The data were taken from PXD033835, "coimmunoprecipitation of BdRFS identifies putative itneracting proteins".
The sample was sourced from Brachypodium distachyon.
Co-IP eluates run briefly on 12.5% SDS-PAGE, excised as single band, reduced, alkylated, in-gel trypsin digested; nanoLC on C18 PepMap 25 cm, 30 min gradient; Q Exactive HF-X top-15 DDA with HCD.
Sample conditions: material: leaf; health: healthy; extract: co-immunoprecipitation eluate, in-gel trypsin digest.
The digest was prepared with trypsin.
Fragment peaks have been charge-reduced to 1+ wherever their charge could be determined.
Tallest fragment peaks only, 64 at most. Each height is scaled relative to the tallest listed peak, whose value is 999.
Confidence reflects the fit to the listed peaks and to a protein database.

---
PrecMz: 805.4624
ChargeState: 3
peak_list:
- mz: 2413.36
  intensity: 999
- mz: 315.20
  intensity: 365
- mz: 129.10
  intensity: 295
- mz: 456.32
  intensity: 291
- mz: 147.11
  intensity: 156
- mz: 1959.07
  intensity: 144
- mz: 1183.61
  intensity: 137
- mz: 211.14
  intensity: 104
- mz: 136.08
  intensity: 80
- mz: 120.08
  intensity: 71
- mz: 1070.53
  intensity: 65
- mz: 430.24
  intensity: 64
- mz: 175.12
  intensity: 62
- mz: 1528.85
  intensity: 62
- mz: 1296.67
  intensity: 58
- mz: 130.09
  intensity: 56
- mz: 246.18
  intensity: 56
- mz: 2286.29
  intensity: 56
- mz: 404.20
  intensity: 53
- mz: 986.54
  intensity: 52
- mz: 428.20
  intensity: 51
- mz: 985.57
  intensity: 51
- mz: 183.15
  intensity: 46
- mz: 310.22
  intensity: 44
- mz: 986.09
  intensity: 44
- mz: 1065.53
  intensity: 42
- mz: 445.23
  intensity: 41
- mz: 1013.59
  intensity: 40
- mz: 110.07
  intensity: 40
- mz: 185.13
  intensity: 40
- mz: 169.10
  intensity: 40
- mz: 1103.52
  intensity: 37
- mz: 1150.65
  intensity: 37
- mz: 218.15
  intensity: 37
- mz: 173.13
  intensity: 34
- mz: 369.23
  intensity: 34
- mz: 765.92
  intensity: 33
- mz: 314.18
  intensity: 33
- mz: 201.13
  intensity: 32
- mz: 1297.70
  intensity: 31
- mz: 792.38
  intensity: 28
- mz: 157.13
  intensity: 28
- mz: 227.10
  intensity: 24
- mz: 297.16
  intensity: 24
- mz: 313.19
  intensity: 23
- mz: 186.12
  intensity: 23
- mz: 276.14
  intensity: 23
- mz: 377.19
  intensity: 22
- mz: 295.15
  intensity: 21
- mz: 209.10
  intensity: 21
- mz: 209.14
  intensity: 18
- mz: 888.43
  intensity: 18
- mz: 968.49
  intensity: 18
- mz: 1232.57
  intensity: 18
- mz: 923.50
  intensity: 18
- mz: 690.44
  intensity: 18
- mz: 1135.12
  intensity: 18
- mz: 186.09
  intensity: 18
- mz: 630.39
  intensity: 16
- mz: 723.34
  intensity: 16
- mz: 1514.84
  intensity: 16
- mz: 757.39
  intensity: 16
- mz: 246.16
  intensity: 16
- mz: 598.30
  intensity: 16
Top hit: KGQMPSQIGVLLRDQHGIPLVK, probable, 90%
PTMs: none
Chemical formula: C107H184N32O29S
Precursor mass error: +1.1 ppm
Bond coverage: 8 of 21
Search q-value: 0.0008
Explained peaks: 110.07 -> imm H | 129.10 -> y_1-H2O | 130.09 -> y_1-NH3 | 147.11 -> y_1 | 169.10 -> b_2-NH3 | 186.12 -> b_2 | 246.18 -> y_2 | 297.16 -> b_3-NH3 | 310.22 -> internal PLV | 314.18 -> b_3 | 428.20 -> b_4-NH3 | 445.23 -> b_4 | 456.32 -> y_4 | 923.50 -> b_17²⁺ | 985.57 -> y_18²⁺ | 1135.12 -> y_21-NH3²⁺ | 1959.07 -> b_18 | 2286.29 -> y_21